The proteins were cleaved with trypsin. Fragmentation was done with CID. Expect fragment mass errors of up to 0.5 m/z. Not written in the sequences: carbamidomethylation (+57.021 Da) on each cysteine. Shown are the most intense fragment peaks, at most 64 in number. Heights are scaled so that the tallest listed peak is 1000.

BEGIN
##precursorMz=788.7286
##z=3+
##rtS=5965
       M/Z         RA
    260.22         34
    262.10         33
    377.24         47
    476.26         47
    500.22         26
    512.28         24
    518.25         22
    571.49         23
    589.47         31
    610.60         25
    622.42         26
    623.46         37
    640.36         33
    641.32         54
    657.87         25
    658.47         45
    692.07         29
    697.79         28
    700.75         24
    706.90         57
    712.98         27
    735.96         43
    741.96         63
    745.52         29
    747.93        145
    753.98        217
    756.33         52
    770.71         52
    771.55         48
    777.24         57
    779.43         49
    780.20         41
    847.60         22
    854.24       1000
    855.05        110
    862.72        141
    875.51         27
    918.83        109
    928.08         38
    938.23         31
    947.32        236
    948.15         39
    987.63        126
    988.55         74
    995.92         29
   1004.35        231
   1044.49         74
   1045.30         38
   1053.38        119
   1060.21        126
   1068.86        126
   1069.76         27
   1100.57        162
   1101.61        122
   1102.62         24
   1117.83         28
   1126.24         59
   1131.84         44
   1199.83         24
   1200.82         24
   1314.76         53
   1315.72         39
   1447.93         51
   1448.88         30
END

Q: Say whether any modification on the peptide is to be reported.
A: No, there is none to report.

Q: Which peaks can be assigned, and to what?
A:
mz,ion
260.22,y2+
571.49,y5+
610.60,y10++
692.07,y11++
918.83,y15++
947.32,y16++
1004.35,y17++
1068.86,y18++
1126.24,y19++
1053.38,b18++
512.28,b5-NH3+
641.32,b6-NH3+
1100.57,b19-H2O++
854.24,y14++ or b8+

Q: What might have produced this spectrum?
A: LDENGEPVQYISEYRPVDIK (confident, 99%)

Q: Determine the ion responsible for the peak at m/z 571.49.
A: The peak at m/z 571.49 comes from y5+, that is, the last 5 residues (PVDIK), charge 1+.

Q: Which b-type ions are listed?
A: b18.